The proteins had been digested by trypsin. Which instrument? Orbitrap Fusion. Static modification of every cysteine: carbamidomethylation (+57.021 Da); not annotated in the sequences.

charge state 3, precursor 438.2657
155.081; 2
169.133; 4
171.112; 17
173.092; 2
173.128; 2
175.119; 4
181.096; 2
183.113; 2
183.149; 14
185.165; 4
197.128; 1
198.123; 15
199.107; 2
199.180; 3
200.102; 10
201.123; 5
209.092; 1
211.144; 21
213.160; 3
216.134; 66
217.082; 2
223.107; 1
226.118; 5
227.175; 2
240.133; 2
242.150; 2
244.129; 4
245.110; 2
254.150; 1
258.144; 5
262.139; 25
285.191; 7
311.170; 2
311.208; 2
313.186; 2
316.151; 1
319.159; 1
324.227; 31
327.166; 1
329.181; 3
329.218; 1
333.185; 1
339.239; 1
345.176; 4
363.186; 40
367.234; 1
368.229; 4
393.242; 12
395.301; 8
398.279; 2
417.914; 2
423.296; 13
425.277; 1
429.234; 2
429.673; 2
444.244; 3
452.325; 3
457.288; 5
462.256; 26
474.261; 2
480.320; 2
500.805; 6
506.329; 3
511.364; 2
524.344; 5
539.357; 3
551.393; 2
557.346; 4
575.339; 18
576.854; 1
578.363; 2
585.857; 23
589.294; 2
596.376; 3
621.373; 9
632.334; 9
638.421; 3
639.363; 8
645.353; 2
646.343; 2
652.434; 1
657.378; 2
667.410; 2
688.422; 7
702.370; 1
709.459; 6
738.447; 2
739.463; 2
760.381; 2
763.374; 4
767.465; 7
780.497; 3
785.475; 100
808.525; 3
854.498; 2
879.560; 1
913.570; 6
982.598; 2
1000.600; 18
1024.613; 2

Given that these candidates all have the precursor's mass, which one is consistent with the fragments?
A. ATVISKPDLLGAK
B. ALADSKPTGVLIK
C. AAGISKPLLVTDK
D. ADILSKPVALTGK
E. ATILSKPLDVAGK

Choose C, AAGISKPLLVTDK.

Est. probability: 99%
Marked peaks: 171.112 -> internal GI, 173.092 -> y3-H2O 2+, 173.128 -> internal IS-CO, 183.113 -> internal IS-H2O, 183.149 -> internal PL-CO, 185.165 -> internal LV-CO, 198.123 -> internal SK-H2O, 199.180 -> internal LL-CO, 200.102 -> b3, 201.123 -> internal IS, 211.144 -> internal PL, 213.160 -> internal LV, 216.134 -> internal SK, 217.082 -> internal TD, 227.175 -> internal LL, 240.133 -> internal GIS-H2O, 242.150 -> internal AGI, 244.129 -> y2-H2O, 245.110 -> y2-NH3, 258.144 -> internal GIS, 262.139 -> y2, 285.191 -> a4, 311.208 -> internal ISK-H2O, 313.186 -> b4, 316.151 -> internal VTD, 324.227 -> internal PLL, 329.181 -> internal AGIS, 329.218 -> internal ISK, 339.239 -> internal KPL, 345.176 -> y3-H2O, 363.186 -> y3, 393.242 -> y7 2+, 423.296 -> internal PLLV, 429.234 -> internal LVTD, 444.244 -> y4-H2O, 452.325 -> internal KPLL, 457.288 -> y8 2+, 462.256 -> y4, 500.805 -> y9 2+, 524.344 -> internal PLLVT, 557.346 -> y10 2+, 575.339 -> y5, 576.854 -> y11-H2O 2+, 585.857 -> y11 2+, 621.373 -> y12 2+, 688.422 -> y6, 738.447 -> b8, 767.465 -> y7-H2O, 785.475 -> y7, 913.570 -> y8, 982.598 -> y9-H2O, 1000.600 -> y9